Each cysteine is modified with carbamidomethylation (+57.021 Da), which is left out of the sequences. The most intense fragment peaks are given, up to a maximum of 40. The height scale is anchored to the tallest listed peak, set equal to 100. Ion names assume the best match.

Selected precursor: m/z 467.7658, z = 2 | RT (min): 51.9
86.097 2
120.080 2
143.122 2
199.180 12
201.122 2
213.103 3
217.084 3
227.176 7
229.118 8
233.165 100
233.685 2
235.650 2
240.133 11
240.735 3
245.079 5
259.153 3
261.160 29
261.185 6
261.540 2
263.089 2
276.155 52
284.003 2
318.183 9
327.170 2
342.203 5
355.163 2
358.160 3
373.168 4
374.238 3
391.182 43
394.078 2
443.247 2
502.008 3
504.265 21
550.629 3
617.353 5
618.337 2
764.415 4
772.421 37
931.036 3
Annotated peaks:
| m/z | ion |
|---|---|
| 276.16 | y2+ |
| 391.18 | y3+ |
| 504.27 | y4+ |
| 617.35 | y5+ |
| 764.42 | y6+ |
| 318.18 | b3+ |
| 373.17 | y3-H2O+ |
| 342.20 | int. IID |
| 358.16 | int. IDE |
| 86.10 | Imm-L/I |
| 120.08 | Imm-F |
Rank 1: GLFIIDEK
Estimated confidence: confident, 98%
Alternative assignments: none close
Chemical formula: C44H71N9O13
Calculated monoisotopic mass: 933.5171 Da
Cleavages seen: 5 of 7
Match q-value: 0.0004
Order not shown by the fragments: G1-L2, E7-K8

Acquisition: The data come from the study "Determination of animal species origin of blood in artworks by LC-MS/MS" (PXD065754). The study identifies species-specific tryptic peptides of blood proteins from seven animal species (cat, cow, dog, goose, hen, human, pig) to determine the animal origin of blood used in artworks. Reference blood samples, model blood coatings and samples from lacquer artworks were digested and analysed by LC-MS/MS. Reference samples were each measured three times. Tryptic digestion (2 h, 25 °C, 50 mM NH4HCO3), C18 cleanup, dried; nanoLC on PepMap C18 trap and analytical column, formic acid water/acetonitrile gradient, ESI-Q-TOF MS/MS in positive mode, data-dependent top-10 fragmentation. Sample conditions: extract: tryptic peptide digest. enzyme=trypsin. Analysis was carried out on timsTOF HT.